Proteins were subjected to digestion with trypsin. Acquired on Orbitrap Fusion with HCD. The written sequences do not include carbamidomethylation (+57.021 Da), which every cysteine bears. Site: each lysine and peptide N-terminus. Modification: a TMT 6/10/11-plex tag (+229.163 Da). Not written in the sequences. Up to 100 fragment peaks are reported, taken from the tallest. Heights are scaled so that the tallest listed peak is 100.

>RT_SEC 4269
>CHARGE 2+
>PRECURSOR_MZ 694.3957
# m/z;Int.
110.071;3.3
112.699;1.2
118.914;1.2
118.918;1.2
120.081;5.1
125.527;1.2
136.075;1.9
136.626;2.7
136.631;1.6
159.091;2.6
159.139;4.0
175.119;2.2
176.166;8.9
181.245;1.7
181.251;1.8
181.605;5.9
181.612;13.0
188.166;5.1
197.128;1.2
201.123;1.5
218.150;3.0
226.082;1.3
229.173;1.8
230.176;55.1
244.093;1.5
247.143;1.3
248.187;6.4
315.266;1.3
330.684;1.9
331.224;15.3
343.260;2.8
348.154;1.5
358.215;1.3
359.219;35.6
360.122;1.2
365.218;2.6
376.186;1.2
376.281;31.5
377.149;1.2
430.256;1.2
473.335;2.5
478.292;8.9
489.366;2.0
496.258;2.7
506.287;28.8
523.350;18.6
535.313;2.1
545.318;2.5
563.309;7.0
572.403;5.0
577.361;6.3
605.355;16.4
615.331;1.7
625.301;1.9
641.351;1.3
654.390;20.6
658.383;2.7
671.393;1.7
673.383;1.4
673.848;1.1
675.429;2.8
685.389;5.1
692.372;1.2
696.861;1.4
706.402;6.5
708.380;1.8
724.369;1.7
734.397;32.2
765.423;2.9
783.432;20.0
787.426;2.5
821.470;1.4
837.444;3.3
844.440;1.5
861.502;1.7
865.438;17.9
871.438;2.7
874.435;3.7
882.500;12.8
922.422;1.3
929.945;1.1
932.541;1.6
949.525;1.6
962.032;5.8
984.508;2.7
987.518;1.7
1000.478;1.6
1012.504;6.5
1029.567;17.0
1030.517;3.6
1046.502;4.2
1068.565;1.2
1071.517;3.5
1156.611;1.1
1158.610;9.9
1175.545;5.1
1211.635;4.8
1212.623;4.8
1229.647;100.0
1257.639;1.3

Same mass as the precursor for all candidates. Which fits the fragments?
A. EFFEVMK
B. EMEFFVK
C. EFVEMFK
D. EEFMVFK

Candidate C: EFVEMFK.

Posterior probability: 0.99
What each peak is:
359.219	b1
734.397	b4
376.281	y1
506.287	b2
654.390	y3
783.432	y4
523.350	y2
865.438	b5
1029.567	y6
605.355	b3
331.224	a1
882.500	y5
478.292	a2
706.402	a4
1012.504	b6
577.361	a3
120.081	imm. F
685.389	precursor-H2O 2+
837.444	a5
765.423	y4-H2O
984.508	a6
376.186	internal FVE